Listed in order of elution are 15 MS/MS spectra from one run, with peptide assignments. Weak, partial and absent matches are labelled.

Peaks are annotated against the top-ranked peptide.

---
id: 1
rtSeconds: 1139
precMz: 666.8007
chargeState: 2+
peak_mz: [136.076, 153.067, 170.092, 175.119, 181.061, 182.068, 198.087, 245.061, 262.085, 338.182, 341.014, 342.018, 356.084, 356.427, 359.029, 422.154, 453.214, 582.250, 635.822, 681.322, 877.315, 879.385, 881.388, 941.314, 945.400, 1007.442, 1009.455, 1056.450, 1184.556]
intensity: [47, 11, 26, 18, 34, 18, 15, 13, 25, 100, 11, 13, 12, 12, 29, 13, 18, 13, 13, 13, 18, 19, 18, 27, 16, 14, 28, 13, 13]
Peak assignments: nothing assigned
Top candidate: no peptide assigned

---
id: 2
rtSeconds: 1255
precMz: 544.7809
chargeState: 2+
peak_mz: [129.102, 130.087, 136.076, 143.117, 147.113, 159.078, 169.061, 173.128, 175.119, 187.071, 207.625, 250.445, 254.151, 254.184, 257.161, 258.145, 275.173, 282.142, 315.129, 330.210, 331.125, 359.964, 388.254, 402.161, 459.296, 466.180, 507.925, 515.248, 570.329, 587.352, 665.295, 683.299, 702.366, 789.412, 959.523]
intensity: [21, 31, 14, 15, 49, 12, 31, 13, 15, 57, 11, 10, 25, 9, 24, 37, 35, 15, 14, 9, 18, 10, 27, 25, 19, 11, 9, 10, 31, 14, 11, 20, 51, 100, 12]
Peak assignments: 129.102: y1-H2O, 130.087: y1-NH3, 147.113: y1, 159.078: a2, 169.061: b2-H2O, 187.071: b2, 257.161: y2-H2O, 258.145: y2-NH3, 275.173: y2, 282.142: b3-H2O, 315.129: int(DQA), 331.125: int(SDQ), 388.254: y3, 402.161: int(SDQA), 459.296: y4, 570.329: y5-NH3, 587.352: y5, 683.299: b7-H2O, 702.366: y6, 789.412: y7, 959.523: y9
Top candidate: EGLSDQALQK - 99%
Error: -3.4 ppm
Organism: Olea europaea
Order not fixed by the main ion series: none

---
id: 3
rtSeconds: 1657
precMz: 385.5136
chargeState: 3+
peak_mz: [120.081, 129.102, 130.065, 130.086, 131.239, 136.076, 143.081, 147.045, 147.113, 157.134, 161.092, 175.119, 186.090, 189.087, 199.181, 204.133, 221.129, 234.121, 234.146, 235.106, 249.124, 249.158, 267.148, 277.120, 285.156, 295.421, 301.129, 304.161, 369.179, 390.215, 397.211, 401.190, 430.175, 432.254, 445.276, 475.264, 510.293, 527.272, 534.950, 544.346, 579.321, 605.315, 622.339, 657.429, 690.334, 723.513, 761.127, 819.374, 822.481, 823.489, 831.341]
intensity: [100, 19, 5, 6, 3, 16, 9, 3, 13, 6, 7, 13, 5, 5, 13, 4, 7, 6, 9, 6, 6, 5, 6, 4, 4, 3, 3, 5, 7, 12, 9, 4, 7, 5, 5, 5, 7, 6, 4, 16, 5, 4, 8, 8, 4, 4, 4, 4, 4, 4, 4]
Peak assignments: 120.081: Imm-F, 129.102: y1-H2O, 130.086: y1-NH3, 136.076: Imm-Y, 147.113: y1, 161.092: a2, 189.087: b2, 204.133: y2, 221.129: int(TF-CO), 249.124: int(TF), 277.120: int(FE), 301.129: int(YH), 390.215: y3, 401.190: y6-H2O++, 430.175: int(EYH), 527.272: y4, 690.334: y5, 819.374: y6
Top candidate: STFEYHWGK - 98%
Error: -0.2 ppm
Organism: Olea europaea
Order not fixed by the main ion series: S1-T2

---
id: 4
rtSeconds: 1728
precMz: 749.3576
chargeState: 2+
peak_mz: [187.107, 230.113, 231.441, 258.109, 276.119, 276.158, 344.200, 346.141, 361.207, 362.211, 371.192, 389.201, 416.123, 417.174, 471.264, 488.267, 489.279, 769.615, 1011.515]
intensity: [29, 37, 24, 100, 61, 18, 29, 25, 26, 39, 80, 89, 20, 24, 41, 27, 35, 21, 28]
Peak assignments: nothing assigned
Top candidate: no peptide assigned

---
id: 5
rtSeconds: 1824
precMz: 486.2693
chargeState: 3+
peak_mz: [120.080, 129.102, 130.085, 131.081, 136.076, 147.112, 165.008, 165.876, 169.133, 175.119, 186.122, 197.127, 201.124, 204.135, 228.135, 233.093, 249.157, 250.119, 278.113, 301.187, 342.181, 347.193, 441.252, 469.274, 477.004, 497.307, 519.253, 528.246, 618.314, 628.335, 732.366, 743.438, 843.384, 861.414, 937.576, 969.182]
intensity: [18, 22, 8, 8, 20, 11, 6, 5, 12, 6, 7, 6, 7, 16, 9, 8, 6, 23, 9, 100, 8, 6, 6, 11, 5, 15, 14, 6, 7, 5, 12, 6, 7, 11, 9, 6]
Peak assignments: 120.080: Imm-F, 129.102: y1-H2O, 130.085: y1-NH3, 136.076: Imm-Y, 147.112: y1, 169.133: int(VP-CO), 186.122: y2-H2O, 197.127: int(VP), 204.135: y2, 249.157: y5++, 250.119: a2, 278.113: b2, 301.187: y3, 342.181: int(PPF), 469.274: y9++, 497.307: y5, 743.438: y7, 861.414: b7
Top candidate: NYNKPPFVPVPGK - 99%
Error: -0.9 ppm
Organism: Olea europaea
Order not fixed by the main ion series: N1-Y2, N3-K4, P9-V10

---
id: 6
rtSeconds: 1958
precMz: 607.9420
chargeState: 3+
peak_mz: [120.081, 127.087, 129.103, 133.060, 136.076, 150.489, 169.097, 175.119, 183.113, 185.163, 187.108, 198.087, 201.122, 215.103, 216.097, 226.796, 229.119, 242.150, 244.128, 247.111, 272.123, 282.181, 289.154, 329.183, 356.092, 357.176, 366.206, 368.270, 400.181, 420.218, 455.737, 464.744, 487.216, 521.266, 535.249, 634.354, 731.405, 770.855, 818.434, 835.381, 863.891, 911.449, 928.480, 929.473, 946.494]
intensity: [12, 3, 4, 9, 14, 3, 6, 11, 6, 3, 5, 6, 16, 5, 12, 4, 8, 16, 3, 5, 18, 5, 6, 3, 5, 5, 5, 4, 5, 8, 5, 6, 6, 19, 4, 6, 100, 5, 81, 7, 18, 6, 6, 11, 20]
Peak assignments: nothing assigned
Top candidate: no peptide assigned

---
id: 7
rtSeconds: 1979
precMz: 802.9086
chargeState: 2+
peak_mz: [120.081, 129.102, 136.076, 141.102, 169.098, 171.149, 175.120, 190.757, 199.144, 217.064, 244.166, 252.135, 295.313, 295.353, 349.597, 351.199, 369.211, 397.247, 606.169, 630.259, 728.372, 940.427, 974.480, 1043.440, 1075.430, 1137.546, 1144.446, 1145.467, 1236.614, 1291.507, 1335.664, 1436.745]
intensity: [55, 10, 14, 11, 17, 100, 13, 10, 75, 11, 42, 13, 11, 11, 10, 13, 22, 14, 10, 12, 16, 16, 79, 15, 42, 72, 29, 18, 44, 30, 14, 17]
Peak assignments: 136.076: Imm-Y, 141.102: a2, 169.098: b2, 175.120: y1, 252.135: b3-H2O, 351.199: b4-H2O, 369.211: b4, 397.247: int(PTVV), 974.480: y8, 1137.546: y9, 1236.614: y10, 1335.664: y11, 1436.745: y12
Top candidate: APTVVYPTTEEELR - 90%
Error: -4.2 ppm
Organism: Olea europaea
Order not fixed by the main ion series: A1-P2, P7-L13

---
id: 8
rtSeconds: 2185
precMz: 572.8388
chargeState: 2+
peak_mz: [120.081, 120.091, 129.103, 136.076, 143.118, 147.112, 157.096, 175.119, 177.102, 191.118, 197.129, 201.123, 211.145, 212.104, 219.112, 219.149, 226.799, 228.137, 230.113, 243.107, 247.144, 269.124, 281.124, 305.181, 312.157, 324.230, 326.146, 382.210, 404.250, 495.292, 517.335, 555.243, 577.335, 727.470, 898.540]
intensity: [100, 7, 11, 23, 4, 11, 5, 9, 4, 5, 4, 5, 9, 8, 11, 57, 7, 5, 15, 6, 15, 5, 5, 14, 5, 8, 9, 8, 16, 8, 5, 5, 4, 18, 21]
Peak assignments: 120.081: Imm-F, 129.103: y1-H2O, 147.112: y1, 157.096: int(VG), 201.123: int(VT), 211.145: int(PL), 212.104: int(NP), 219.149: a2, 247.144: b2, 269.124: int(GNP), 305.181: y3, 324.230: int(PLL), 382.210: int(GNPL), 404.250: y4, 517.335: y5, 727.470: y7, 898.540: y9
Top candidate: FVGNPLLVTGK - 95%
Error: -1.9 ppm
Organism: Olea europaea
Order not fixed by the main ion series: F1-V2, G3-N4, P5-L6, T9-G10

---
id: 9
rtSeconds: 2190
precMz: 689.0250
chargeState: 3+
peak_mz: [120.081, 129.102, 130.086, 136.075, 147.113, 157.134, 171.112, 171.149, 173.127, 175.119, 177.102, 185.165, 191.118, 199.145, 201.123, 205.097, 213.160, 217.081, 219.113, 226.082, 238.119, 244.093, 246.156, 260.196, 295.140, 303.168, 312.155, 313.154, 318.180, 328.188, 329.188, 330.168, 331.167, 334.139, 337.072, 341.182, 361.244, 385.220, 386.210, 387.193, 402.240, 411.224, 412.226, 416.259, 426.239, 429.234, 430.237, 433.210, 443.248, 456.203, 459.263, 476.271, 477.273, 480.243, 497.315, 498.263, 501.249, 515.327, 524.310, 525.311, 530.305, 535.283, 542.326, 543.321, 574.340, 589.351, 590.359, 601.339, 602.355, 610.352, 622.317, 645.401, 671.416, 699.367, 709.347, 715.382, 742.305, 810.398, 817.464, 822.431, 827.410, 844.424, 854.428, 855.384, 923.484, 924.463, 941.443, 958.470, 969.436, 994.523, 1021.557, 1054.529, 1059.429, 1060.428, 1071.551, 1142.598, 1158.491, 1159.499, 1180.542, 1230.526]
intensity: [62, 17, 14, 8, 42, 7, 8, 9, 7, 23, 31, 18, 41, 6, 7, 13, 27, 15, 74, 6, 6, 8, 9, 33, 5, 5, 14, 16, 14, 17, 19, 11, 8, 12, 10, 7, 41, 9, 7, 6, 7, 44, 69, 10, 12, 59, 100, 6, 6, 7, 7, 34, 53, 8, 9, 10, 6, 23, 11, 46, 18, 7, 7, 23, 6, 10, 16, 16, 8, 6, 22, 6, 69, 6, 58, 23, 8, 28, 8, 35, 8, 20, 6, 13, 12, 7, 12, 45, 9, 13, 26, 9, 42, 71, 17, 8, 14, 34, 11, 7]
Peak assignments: 171.112: b2, 175.119: y1, 246.156: y2, 416.259: y4, 480.243: b5-H2O, 498.263: b5, 530.305: y5, 601.339: y6, 715.382: y7, 810.398: b8, 827.410: y8-NH3, 844.424: y8, 923.484: b9, 941.443: y9-NH3, 958.470: y9, 994.523: b10, 1054.529: y10-NH3, 1071.551: y10, 1142.598: y11
Top candidate: IGPTEPSQLAINENANGLAR - 90%
Error: -3.3 ppm
Organism: Olea europaea
Order not fixed by the main ion series: I1-G2, P3-E5, P6-Q8, G17-L18

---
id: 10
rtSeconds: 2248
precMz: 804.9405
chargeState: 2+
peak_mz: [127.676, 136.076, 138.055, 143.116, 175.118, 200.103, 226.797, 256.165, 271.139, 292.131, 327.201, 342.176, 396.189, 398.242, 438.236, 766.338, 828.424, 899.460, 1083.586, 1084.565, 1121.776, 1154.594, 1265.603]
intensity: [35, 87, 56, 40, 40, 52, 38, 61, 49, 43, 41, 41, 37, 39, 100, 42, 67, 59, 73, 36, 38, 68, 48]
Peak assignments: 136.076: Imm-Y, 200.103: int(AQ), 256.165: b3, 271.139: int(AQA), 292.131: int(YQ), 327.201: b4, 342.176: int(AQAA), 438.236: y3, 828.424: y6, 899.460: y7, 1083.586: y9
Top candidate: AAIAQAALAYQVYQK - 90%
Error: -0.4 ppm
Organism: Olea europaea
Order not fixed by the main ion series: A1-I3, Q5-A6, A7-L8, Y10-V12, Y13-K15

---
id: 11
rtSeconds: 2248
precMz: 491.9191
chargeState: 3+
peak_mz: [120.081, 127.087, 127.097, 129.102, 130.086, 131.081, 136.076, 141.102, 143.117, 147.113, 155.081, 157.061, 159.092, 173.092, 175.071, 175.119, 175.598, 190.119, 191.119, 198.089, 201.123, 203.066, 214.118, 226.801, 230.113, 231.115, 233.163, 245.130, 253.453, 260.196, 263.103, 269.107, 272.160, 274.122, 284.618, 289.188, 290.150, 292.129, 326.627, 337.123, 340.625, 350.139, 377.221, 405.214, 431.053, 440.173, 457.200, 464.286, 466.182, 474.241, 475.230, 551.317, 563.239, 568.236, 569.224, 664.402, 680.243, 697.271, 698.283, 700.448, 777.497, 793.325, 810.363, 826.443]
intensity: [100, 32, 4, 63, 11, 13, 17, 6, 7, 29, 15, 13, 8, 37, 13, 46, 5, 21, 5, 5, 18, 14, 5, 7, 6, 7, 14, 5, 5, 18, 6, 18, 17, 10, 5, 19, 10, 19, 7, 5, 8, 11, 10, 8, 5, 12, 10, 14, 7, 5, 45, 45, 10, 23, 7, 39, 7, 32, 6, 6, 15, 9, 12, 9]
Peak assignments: 120.081: Imm-F, 129.102: y1-H2O, 130.086: y1-NH3, 147.113: y1, 260.196: y2, 269.107: b2, 284.618: b5++, 292.129: int(SGF), 340.625: b6-NH3++, 405.214: int(ISGF), 440.173: b4, 464.286: y4, 551.317: y5, 568.236: b5, 664.402: y6, 680.243: b6-NH3, 697.271: b6, 793.325: b7-NH3, 810.363: b7
Top candidate: MHGNQELISGFLK - 90%
Error: -6.2 ppm
Organism: Olea europaea
Order not fixed by the main ion series: M1-H2, G3-N4, G10-F11

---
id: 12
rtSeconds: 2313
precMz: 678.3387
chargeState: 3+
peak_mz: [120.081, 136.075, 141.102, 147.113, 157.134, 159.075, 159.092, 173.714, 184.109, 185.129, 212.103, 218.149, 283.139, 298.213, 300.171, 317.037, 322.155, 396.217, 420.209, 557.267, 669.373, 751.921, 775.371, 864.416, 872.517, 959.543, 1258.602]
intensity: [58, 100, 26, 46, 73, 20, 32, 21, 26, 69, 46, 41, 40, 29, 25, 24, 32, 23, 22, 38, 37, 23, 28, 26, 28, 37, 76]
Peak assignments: 136.075: Imm-Y, 147.113: y1, 157.134: a2, 159.092: Imm-W, 185.129: b2, 218.149: y2, 298.213: b3, 300.171: int(LW), 420.209: y4, 557.267: y5, 1258.602: y12
Top candidate: ALLWYQGESDTVIHSDAK - 90%
Error: +2.0 ppm
Organism: Olea europaea
Order not fixed by the main ion series: A1-L2, W4-Q6, G7-I13, S15-D16

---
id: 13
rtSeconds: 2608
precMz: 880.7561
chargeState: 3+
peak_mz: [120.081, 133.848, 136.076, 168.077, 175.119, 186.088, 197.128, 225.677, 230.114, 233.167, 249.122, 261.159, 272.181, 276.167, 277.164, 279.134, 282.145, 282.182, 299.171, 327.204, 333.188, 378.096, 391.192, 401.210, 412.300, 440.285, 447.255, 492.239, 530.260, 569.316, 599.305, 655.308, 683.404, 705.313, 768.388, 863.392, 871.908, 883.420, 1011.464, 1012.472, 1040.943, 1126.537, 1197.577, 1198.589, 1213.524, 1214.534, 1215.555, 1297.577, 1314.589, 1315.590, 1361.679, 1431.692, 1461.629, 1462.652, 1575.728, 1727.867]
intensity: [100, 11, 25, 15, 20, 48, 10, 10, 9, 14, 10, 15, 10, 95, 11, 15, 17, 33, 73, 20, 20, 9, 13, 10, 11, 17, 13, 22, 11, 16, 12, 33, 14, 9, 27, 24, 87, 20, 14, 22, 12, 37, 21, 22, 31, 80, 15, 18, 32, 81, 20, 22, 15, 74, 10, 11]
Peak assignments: nothing assigned
Top candidate: unidentified
A peptide near this m/z would explain some peaks: QGLFTSDQDLYTDTR (2+, m/z 880.41): 175.119: y1, 186.088: b2, 276.167: y2, 299.171: b3, 391.192: y3, 492.239: y4, 655.308: y5, 768.388: y6, 883.420: y7, 1314.589: y11

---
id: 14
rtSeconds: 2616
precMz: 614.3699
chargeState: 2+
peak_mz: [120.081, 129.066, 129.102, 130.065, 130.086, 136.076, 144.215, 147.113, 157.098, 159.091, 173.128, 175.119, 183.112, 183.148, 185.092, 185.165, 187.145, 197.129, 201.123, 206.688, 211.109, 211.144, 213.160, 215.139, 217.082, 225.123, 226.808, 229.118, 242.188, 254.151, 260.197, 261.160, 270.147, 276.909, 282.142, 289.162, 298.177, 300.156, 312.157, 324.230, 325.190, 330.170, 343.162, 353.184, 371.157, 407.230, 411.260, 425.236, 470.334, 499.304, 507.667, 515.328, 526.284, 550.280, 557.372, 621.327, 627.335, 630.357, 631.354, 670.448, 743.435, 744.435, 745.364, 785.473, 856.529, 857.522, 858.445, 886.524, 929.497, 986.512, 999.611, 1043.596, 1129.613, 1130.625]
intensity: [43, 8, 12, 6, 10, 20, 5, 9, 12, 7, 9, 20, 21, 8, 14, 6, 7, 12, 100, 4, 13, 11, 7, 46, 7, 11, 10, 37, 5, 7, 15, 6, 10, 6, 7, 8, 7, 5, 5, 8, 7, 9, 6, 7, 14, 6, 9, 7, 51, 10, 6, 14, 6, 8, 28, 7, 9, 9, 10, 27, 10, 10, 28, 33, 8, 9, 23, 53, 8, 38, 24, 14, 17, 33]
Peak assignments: 129.102: y1-H2O, 130.086: y1-NH3, 147.113: y1, 201.123: a2, 211.109: b2-H2O, 229.118: b2, 242.188: y2-H2O, 260.197: y2, 298.177: int(LSP), 324.230: int(PII), 411.260: int(LSPI), 425.236: b4-H2O, 470.334: y4, 557.372: y5, 670.448: y6, 785.473: y7, 886.524: y8, 999.611: y9
Top candidate: EVLTDLSPIIK - 90%
Error: +10.6 ppm
Organism: Olea europaea
Order not fixed by the main ion series: E1-V2, P8-I9

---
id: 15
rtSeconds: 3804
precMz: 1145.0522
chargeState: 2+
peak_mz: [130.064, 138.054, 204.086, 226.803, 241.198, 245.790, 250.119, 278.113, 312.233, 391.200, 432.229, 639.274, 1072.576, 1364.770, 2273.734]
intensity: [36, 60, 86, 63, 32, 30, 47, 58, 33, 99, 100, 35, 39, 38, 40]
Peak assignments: 250.119: a2, 278.113: b2, 391.200: b3, 432.229: y4, 1072.576: y10
Top candidate: NYLWQSFDYPTDTLLPGMK - 60%

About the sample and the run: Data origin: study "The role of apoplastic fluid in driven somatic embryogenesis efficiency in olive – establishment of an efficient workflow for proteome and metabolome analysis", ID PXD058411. Species of origin: Olea europaea subsp. europaea. The study develops a workflow to analyse proteins and metabolites secreted by olive embryogenic cultures into their liquid conditioned medium, to explore factors affecting somatic embryogenesis competence. Secreted proteins were concentrated by lyophilization, precipitated, and identified by LC-MS/MS, while metabolites were profiled by NMR against fresh control medium. Sample details: strain: cultivar Galega vulgar, embryogenic line; material: conditioned culture medium (secretome). Digestion enzyme: trypsin. The mass spectrometer used for acquisition was Orbitrap Exploris 240.